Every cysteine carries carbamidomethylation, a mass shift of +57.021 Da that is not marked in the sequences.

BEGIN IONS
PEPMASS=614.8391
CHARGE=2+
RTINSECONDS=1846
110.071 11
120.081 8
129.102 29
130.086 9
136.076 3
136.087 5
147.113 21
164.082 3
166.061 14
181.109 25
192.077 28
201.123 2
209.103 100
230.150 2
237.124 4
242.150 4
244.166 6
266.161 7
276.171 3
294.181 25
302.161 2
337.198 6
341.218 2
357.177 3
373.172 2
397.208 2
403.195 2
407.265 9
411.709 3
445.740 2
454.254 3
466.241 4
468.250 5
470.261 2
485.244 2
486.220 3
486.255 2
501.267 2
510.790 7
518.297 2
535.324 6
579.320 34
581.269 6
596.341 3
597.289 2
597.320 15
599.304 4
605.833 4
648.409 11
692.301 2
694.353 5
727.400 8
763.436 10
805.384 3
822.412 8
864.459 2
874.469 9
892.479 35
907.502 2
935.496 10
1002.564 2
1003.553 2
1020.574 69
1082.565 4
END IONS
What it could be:
- AHKEDIQLFK [99%]
Formula: C56H89N15O16 | Calculated monoisotopic mass: 1227.6612 Da | Bond coverage: 9 of 9 | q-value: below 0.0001 | From protein: Dioxygenase (SMUL_0854, A0AA86AKA9) | Taxon: Sulfurospirillum multivorans | Residues the ladder does not order: none
Peak labels:
110.071	H immonium
120.081	F immonium
129.102	y1-H2O
130.086	y1-NH3
147.113	y1
181.109	a2
209.103	b2
242.150	internal-IQ
266.161	internal-HK
276.171	y2-H2O
294.181	y2
337.198	b3
357.177	internal-DIQ
373.172	internal-KED
403.195	b7-NH3^2
407.265	y3
411.709	b7^2
466.241	b4
468.250	b8^2
470.261	internal-DIQL
486.220	internal-EDIQ
486.255	internal-KEDI
510.790	y8^2
518.297	y4-NH3
535.324	y4
579.320	y9^2
581.269	b5
605.833	precursor-H2O^2
648.409	y5
694.353	b6
763.436	y6
805.384	b7-NH3
822.412	b7
874.469	y7-H2O
892.479	y7
907.502	a8
935.496	b8
1002.564	y8-H2O
1003.553	y8-NH3
1020.574	y8
1082.565	b9

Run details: Organisms in this study: Sulfurospirillum multivorans and Sulfurospirillum cavolei NBRC 109482. Recorded for this sample: material: cells; extract: crude extract, short SDS gel cleanup. The proteins were cleaved with trypsin. MS2 spectra: HCD, acquired on Orbitrap Fusion.